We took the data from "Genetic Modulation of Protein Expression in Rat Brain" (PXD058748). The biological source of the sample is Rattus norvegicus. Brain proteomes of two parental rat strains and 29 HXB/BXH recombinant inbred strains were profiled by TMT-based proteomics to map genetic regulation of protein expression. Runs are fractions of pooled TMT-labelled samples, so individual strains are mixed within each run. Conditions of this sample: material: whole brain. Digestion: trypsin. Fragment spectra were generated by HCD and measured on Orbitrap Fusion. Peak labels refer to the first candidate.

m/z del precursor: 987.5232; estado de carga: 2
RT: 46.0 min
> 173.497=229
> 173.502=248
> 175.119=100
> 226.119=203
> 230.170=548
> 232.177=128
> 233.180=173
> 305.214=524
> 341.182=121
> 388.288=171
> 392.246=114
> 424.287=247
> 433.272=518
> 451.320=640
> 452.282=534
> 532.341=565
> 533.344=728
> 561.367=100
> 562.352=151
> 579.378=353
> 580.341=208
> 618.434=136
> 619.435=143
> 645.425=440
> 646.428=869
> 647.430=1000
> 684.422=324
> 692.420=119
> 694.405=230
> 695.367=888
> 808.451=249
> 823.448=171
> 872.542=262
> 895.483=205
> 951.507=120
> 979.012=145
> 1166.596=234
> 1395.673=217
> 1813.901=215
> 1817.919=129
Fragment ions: y1 +K(tmtpro) (451.320); y2 +Q (579.378); y3 +D (694.405); y4 +E (823.448); y5 +Q (951.507); y7 +SQ (1166.596); b1 +(tmtpro)-F (452.282); b2 +Q (580.341); b3 +D (695.367); b4 +I (808.451); b5 +S (895.483); b9 (1395.673); y2-H2O (561.367); y2-NH3 (562.352); a1 (424.287); precursor-NH3(2+) (979.012); cleaved tag (305.214)
Likeliest peptide: (tmtpro)-FQDISQQEDQK(tmtpro)
Match probability: 0.99
Modified residues: a TMTpro tag on the N-terminus and a TMTpro tag on K11 | Share of listed intensity explained: 41% | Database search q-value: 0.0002 | Protein: Phosphatase and actin regulator 4 (Phactr4, A0A8I6AQY6) | Taxon: Rattus norvegicus | Precursor neutral mass: 1973.032 Da